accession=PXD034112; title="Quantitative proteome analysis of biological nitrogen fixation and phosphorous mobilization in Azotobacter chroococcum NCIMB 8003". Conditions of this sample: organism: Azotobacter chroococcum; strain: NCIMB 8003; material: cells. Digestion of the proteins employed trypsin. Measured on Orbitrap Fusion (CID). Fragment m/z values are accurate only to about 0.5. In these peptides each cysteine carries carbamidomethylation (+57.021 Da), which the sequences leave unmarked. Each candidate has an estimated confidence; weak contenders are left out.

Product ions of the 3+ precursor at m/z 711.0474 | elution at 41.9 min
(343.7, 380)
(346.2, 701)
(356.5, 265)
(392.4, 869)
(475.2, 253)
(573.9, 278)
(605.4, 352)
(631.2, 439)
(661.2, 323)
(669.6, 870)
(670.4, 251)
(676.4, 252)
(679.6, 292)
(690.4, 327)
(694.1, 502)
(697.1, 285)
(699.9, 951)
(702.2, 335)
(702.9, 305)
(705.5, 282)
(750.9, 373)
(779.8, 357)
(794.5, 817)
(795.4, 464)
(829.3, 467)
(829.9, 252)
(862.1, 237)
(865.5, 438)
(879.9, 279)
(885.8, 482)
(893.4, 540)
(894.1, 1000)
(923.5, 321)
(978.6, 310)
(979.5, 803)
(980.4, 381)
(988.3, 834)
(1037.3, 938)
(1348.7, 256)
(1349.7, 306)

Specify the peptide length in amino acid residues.
19 residues.

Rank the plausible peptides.
#1 RANAVRDVLVNEYGVEGNR	very strong

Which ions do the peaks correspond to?
ion	m/z
y3	346.2
y4	475.2
y6	631.2
y7	794.5
y8	923.5
y9	1037.3
y12	1348.7
y15+++	573.9
y18++	988.3
b7++	392.4
b12++	669.6
b13++	750.9
b14++	779.8
b15++	829.3
b16++	893.4
y7 13C	795.4

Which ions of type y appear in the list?
y3, y4, y6, y7, y8, y9, y12, y15 and y18.

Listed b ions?
b7, b12, b13, b14, b15 and b16.

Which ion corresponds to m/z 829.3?
The ion observed at m/z 829.3 is b15++. It represents the first 15 residues (RANAVRDVLVNEYGV), charge 2+.

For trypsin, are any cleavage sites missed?
2 missed: after R1 and R6.